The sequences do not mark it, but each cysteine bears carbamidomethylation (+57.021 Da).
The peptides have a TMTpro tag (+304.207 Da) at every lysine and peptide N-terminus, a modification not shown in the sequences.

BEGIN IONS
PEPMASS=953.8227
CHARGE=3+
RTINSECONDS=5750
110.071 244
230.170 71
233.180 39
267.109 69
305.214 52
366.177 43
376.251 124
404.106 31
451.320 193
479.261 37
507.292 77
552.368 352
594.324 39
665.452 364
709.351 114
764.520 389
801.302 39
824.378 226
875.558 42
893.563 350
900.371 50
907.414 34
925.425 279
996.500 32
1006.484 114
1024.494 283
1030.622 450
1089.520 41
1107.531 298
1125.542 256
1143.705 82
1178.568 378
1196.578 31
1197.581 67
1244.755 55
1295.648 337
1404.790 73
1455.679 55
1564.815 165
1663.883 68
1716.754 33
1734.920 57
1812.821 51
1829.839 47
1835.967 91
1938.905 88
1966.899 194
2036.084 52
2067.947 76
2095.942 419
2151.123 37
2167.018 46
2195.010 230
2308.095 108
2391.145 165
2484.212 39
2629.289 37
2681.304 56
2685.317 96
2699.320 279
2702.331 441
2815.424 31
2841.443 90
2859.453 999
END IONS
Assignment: AMSDDTVTAVCCTLHEVITK, very strong
Mods: only the fixed ones
Elemental formula: C108[13C]14H205N27[15N]4O40S3
Calculated monoisotopic mass: 2858.4473 Da
Explained intensity: 86%
Bond coverage: 19 of 19
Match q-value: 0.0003
Labelled peaks: 110.071 -> immonium H | 267.109 -> internal-HE | 305.214 -> tag ion | 366.177 -> internal-HEV | 376.251 -> b1 | 451.320 -> y1 | 479.261 -> internal-LHEV | 507.292 -> b2 | 552.368 -> y2 | 594.324 -> b3 | 665.452 -> y3 | 709.351 -> b4 | 764.520 -> y4 | 824.378 -> b5 | 875.558 -> y5-H2O | 893.563 -> y5 | 907.414 -> b6-H2O | 925.425 -> b6 | 996.500 -> a7 | 1006.484 -> b7-H2O | 1024.494 -> b7 | 1030.622 -> y6 | 1107.531 -> b8-H2O | 1125.542 -> b8 | 1143.705 -> y7 | 1178.568 -> b9-H2O | 1196.578 -> b9 | 1244.755 -> y8 | 1295.648 -> b10 | 1404.790 -> y9 | 1455.679 -> b11 | 1564.815 -> y10 | 1663.883 -> y11 | 1716.754 -> b13 | 1734.920 -> y12 | 1829.839 -> b14 | 1835.967 -> y13 | 1938.905 -> a15 | 1966.899 -> b15 | 2036.084 -> y15 | 2067.947 -> a16 | 2095.942 -> b16 | 2151.123 -> y16 | 2167.018 -> a17 | 2195.010 -> b17 | 2308.095 -> b18 | 2391.145 -> b19-H2O | 2484.212 -> y19 | 2859.453 -> prec

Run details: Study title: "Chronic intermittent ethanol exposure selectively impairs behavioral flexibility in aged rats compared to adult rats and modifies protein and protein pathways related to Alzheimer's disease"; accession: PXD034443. The material is from Rattus norvegicus. Sample details: material: hippocampus; time: young adult (8 weeks old at start); tmt mix: ethanol gavage and water gavage rats; fraction: 4. Enzymatic digestion was performed using trypsin. Data were collected on Q Exactive HF.